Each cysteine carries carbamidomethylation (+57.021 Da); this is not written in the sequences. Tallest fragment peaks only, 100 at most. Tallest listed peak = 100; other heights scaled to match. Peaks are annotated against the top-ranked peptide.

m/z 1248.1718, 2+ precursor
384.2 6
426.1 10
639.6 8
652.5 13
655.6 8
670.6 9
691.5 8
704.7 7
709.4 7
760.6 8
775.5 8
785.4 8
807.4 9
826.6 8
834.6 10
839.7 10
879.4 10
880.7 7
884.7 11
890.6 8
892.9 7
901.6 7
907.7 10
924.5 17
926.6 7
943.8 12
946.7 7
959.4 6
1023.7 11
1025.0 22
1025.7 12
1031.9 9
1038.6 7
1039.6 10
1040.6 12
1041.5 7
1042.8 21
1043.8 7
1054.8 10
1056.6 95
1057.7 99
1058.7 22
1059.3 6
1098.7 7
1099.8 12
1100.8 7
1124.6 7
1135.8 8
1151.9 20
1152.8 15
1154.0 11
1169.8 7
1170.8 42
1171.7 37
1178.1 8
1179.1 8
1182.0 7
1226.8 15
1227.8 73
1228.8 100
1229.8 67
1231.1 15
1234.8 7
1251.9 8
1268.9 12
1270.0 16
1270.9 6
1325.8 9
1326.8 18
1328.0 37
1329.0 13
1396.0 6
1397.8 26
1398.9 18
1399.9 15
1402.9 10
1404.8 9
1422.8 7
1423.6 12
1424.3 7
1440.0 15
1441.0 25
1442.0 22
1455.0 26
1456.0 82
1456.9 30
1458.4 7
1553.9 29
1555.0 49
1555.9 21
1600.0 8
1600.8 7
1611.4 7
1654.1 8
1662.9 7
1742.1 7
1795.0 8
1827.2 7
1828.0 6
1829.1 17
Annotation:
1056.6  y10
1170.8  y11 +N
1227.8  y12 +G
1326.8  y13 +V
1397.8  y14 +A
1553.9  y16 +VG
1827.2  y19 +SSV
1098.7  b12
1169.8  b13 +A
1268.9  b14 +V
1325.8  b15 +G
1440.0  b16 +N
884.7  y8-H2O
1039.6  y10-NH3
652.5  b7-NH3
826.6  b9-NH3
1023.7  b11-H2O
1251.9  b14-NH3
1171.7  y11 isotope
1398.9  y14 isotope
1828.0  y19 isotope
Likeliest peptide: SGAIINLSSVVGAVGNPGQANYVATK[Label:13C(6)15N(2)]
Match confidence: strong, 90%
Chemical formula: C102[13C]6H179N29[15N]2O36 | Bonds covered: 7 of 25 | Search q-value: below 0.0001 | Source protein: 3-oxoacyl-[acyl-carrier-protein] reductase FabG (fabG, P0A0H9) | Location: 133-158 | Taxon: Staphylococcus aureus | Measured neutral mass: 2494.329 Da | Residues the ladder does not order: S1-L7, S8-V10, V11-G12, P17-K26

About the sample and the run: The sample under study is from Staphylococcus aureus subsp. aureus str. Newman. The protease here was trypsin. The fragments were produced by CID. Fragments were measured at unit resolution, so match them within 0.5 m/z.